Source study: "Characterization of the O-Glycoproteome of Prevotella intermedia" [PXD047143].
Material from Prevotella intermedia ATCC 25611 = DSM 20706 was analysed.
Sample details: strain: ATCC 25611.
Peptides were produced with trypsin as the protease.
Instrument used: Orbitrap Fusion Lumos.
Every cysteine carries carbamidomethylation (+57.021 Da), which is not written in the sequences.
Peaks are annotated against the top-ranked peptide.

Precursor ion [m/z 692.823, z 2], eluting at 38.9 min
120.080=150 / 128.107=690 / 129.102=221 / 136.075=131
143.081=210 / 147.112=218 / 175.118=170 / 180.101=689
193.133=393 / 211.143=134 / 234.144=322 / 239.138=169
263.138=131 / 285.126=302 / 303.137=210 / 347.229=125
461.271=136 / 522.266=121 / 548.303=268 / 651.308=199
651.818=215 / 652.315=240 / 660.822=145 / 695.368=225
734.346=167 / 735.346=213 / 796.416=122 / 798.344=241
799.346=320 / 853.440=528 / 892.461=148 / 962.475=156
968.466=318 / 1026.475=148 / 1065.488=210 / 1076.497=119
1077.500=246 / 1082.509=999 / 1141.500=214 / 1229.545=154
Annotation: 120.080 = imm(F) | 128.107 = a1 | 129.102 = y1-H2O | 147.112 = y1 | 234.144 = y2 | 239.138 = b2-CH4SO | 285.126 = b2-H2O | 303.137 = b2 | 347.229 = y3 | 461.271 = y4 | 548.303 = y5 | 660.822 = parent-CH4SO++ | 695.368 = y6 | 796.416 = y7 | 853.440 = y8 | 968.466 = y9 | 1065.488 = y10-NH3 | 1082.509 = y10 | 1229.545 = y11
Candidate peptides:
1. [Acetyl]-LM[Oxidation]NDGTFSNLSK, 75%
Neutral mass: 1383.631 Da